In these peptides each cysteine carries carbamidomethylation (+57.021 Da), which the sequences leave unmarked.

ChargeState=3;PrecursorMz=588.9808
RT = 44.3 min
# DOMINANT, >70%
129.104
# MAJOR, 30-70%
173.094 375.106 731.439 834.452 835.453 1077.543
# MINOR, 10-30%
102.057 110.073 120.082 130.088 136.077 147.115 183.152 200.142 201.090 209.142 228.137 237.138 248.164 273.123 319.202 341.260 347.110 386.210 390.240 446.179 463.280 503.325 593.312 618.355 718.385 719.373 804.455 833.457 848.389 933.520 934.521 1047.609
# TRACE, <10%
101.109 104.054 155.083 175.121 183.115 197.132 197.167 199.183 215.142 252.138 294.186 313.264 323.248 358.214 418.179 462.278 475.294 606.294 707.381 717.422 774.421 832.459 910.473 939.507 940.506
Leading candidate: AEEFKENISEINLTK [0.99]
Modifications: none
Molecular formula: C77H125N19O28
Calculated mass: 1763.8941 Da
Error: +15.0 ppm
Intensity explained: 30%
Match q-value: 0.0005
Taxon: Carnobacterium maltaromaticum
Observed mass: 1763.921 Da
Order not shown by the fragments: A1-E2, E3-N7, E10-I11, N12-L13
Annotated peaks:
mz,ion
129.104,y(1)-H2O
173.094,a(2)
147.115,y(1)
201.090,b(2)
804.455,y(7)
248.164,y(2)
102.057,E immonium
120.082,F immonium
130.088,y(1)-NH3
848.389,b(7)
717.422,y(6)
475.294,y(4)
101.109,K immonium

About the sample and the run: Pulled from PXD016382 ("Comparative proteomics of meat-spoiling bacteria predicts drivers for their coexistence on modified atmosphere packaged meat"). The sample: material: bacterial cells; medium: meat simulation medium; time: exponential growth phase. The protein sample was treated with trypsin for digestion. Precursors were fragmented using HCD; instrument: Q Exactive HF-X.